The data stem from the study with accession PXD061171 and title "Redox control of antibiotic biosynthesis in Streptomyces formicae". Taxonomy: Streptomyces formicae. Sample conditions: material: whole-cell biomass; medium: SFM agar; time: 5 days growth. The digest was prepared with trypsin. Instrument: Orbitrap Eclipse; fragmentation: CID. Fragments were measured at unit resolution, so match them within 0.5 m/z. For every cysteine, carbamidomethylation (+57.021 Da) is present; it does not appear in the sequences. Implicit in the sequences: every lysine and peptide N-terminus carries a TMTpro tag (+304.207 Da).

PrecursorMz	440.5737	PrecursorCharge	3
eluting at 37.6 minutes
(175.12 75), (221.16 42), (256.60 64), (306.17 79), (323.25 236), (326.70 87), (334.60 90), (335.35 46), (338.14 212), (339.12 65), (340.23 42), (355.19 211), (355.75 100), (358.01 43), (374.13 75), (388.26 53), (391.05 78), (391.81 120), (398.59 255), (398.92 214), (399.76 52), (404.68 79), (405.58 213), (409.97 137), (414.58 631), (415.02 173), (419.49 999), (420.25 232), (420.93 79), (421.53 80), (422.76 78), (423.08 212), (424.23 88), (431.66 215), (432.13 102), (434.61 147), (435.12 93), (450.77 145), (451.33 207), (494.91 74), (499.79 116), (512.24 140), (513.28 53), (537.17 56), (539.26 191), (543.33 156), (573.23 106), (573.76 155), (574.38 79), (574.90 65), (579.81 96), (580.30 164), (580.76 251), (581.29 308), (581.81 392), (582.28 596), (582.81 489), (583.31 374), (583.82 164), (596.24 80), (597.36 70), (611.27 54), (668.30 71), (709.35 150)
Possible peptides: {"SM(ox)LGVAHER": 0.90}
Molecular formula: C49[13C]7H95N15[15N]2O17S; Calculated monoisotopic mass: 1318.6988 Da; Explained intensity: 13%; Bonds covered: 5 of 8; Species: Streptomyces formicae; Neutral mass: 1318.699 Da; Residues whose order the peaks leave open: S1-M2, A6-E8
Annotated peaks: 355.19 (b4++), 539.26 (b2), 709.35 (b4), 512.24 (y4), 573.23 (b8++), 334.60 (y6++), 306.17 (y5++), 404.68 (b5++), 175.12 (y1), 668.30 (y6), 256.60 (y4++), 611.27 (y5), 513.28 (y4 isotope)